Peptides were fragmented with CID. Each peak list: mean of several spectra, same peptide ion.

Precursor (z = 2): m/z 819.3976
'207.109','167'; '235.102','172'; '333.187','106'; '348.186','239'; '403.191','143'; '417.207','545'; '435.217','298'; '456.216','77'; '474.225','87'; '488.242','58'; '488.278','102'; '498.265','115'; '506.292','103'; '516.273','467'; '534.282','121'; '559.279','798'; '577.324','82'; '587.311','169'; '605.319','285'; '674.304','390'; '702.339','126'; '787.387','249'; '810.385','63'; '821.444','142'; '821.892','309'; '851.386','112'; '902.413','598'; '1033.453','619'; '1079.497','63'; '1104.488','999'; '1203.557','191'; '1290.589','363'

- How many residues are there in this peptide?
  Its length is 14 residues.

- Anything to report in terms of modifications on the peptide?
  Nope.

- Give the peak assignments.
  - y2, 333.187
- y4, 559.279
- y5, 674.304
- y6, 787.387
- y7, 902.413
- y8, 1033.453
- y9, 1104.488
- y10, 1203.557
- y11, 1290.589
- y12²⁺, 702.339
- b2, 235.102
- b3, 348.186
- b4, 435.217
- b5, 534.282
- b6, 605.319
- b8, 851.386
- b10, 1079.497
- b4-H2O, 417.207
- b5-H2O, 516.273
- b6-H2O, 587.311
- a2, 207.109
- a5, 506.292
- a6, 577.324
- precursor-H2O²⁺, 810.385

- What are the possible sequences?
  1. SFISVAMDIDPEWK: 99%

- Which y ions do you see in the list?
  y2, y4, y5, y6, y7, y8, y9, y10, y11 and y12.

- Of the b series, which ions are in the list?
  b2, b3, b4, b5, b6, b8 and b10.